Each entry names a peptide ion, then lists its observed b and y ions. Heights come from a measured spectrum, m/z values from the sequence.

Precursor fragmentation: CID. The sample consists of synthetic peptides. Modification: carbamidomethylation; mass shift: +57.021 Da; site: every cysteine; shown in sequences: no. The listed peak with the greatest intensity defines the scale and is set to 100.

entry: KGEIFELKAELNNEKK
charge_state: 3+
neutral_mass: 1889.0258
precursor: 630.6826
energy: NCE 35
mz: [1073.595,945.540,881.473,874.463,872.467,852.962,817.445,808.420,788.441,745.420,743.899,731.899,704.361,686.877,658.364,593.843,575.319,573.314,537.301,518.293,508.792,473.254,428.250,373.214,315.166,275.208]
intensity: [2,26,100,13,40,11,17,19,10,12,2,13,12,3,2,27,5,5,6,3,4,10,3,1,1,6]
annotation: ["y9","b8","y15^2","y7","b15^2","y14^2","b7","b14^2","y13^2","y6","b13^2","y12^2","b6","b12^2","y11^2","y10^2","b5","b10^2","y9^2","y4","b9^2","y8^2","b4","y6^2","b3","y2"]

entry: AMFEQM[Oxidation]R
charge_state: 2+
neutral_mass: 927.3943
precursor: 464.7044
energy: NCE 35
mz: [754.290,726.324,607.254,579.255,479.196,450.213,429.186,363.666,350.153,322.154,203.085,175.119]
intensity: [3,100,3,24,4,16,13,91,8,6,19,20]
annotation: ["b6","y5","b5","y4","b4","y3","y6^2","y5^2","b3","y2","b2","y1"]

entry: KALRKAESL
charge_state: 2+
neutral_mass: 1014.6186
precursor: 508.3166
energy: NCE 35
mz: [887.531,884.531,816.494,797.499,703.410,668.457,597.419,547.309,469.325,444.269,442.769,399.253,352.208,334.732,313.223,299.213,219.134]
intensity: [21,3,21,15,10,8,10,8,18,38,100,62,3,5,8,5,13]
annotation: ["y8","b8","y7","b7","y6","b6","b5","y5","b4","y8^2","b8^2","b7^2","y6^2","b6^2","b3","b5^2","y2"]

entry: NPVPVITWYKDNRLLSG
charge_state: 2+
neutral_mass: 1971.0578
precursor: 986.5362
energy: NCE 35
mz: [1760.969,1661.901,1564.848,1465.780,1427.732,1352.696,1313.689,1251.648,1198.662,1070.567,1065.569,949.020,929.515,907.504,905.504,902.505,880.988,848.962,831.454,792.420,774.410,733.394,721.424,676.852,659.383,657.348,620.377,545.341,507.293,311.171]
intensity: [2,88,3,9,1,25,18,14,4,3,14,22,17,3,17,10,39,8,100,5,10,3,3,3,31,1,4,2,2,9]
annotation: ["y15","y14","y13","y12","b12","y11","b11","y10","b10","b9","y9","b16^2","y16^2","b8","b15^2","y8","y15^2","b14^2","y14^2","b13^2","y7","y12^2","b7","y11^2","y6","b11^2","b6","y5","b5","b3"]

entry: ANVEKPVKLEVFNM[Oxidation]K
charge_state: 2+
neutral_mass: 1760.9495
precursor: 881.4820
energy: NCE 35
mz: [1468.816,1354.773,1348.766,1220.671,1207.704,1108.636,1024.550,979.594,896.455,866.509,808.429,788.942,783.371,739.408,738.414,734.912,674.886,654.328,555.260,414.198,408.191,285.156]
intensity: [9,17,9,100,22,17,9,9,9,9,9,13,9,9,9,9,30,13,9,13,4,4]
annotation: ["b13","b12","y11","y10","b11","b10","y8","b9","y7","b8","b14^2","y13^2","y6","y12^2","b7","b13^2","y11^2","y5","y4","b4","y3","b3"]

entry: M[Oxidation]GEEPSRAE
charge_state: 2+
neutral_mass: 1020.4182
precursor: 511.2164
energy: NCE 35
mz: [874.390,817.369,803.335,688.326,647.234,560.202,559.283,463.149,462.231,437.699,402.171,375.199,334.107,219.098,205.064]
intensity: [6,6,5,40,3,22,100,58,8,18,8,6,32,7,15]
annotation: ["y8","y7","b7","y6","b6","b5","y5","b4","y4","y8^2","b7^2","y3","b3","y2","b2"]

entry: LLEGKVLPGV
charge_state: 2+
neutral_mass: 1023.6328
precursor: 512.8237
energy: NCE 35
mz: [911.556,907.561,850.540,798.472,753.487,669.429,640.403,612.408,541.334,484.313,456.282,454.284,425.773,413.239,399.740,385.245,356.218,272.160,227.175,175.108]
intensity: [2,3,5,100,92,26,5,2,3,3,7,18,13,2,1,4,8,74,38,2]
annotation: ["y9","b9","b8","y8","b7","y7","b6","y6","b5","y5","y9^2","b9^2","b8^2","b4","y8^2","y4","b3","y3","b2","y2"]

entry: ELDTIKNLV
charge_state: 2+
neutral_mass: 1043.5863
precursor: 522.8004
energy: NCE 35
mz: [927.515,814.430,802.467,700.388,687.440,586.392,572.293,473.308,464.261,459.209,458.279,407.719,401.737,358.161,345.213,243.134,231.170]
intensity: [18,8,12,2,6,8,8,42,100,5,2,57,2,11,2,6,5]
annotation: ["b8","b7","y7","b6","y6","y5","b5","y4","b8^2","b4","y8^2","b7^2","y7^2","b3","y3","b2","y2"]

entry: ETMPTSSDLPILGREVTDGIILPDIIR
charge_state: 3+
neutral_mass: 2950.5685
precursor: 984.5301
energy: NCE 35
mz: [1361.246,1324.783,1295.726,1285.634,1247.200,1225.715,1196.676,1172.550,1170.112,1153.160,1124.667,1113.570,1109.644,1057.028,1052.130,1009.640,1000.486,995.588,971.975,962.414,952.619,947.062,914.461,890.520,849.329,839.535,833.978,805.467,734.303,727.417,726.451,613.367,401.287]
intensity: [6,3,100,3,5,12,26,1,9,27,8,8,18,14,21,23,3,46,3,6,5,4,3,14,3,54,33,4,3,12,26,31,5]
annotation: ["y25^2","y12","y24^2","b12","y23^2","y11","y22^2","b11","b22^2","y21^2","y10","b21^2","y20^2","b20^2","y19^2","y9","b19^2","y18^2","b18^2","b9","y8","y17^2","b17^2","y16^2","b8","y7","y15^2","y14^2","b7","y13^2","y6","y5","y3"]

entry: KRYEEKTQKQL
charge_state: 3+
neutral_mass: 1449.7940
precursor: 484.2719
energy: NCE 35
mz: [834.447,745.457,706.352,661.857,660.357,617.362,596.328,583.806,577.309,532.280,516.314,502.275,468.251,448.267,437.753,417.727,388.255,373.232,353.680,309.184,289.158,260.160,194.631]
intensity: [8,2,10,9,23,15,100,2,30,17,3,2,15,4,29,44,8,5,5,4,1,6,1]
annotation: ["b6","y6","b5","y10^2","b10^2","y5","b9^2","y9^2","b4","b8^2","y4","y8^2","b7^2","b3","y7^2","b6^2","y3","y6^2","b5^2","y5^2","b4^2","y2","y3^2"]

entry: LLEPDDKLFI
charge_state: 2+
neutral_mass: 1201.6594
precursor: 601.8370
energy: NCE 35
mz: [1089.583,1071.572,976.499,924.504,847.456,811.420,750.403,683.325,635.376,568.298,545.295,536.290,520.349,488.753,462.755,453.271,424.232,392.254,375.705,356.218,279.170,227.175]
intensity: [1,35,32,30,100,6,2,3,2,3,19,57,4,64,3,5,3,2,2,31,14,31]
annotation: ["y9","b9","y8","b8","y7","b7","y6","b6","y5","b5","y9^2","b9^2","y4","y8^2","b8^2","b4","y7^2","y3","y6^2","b3","y2","b2"]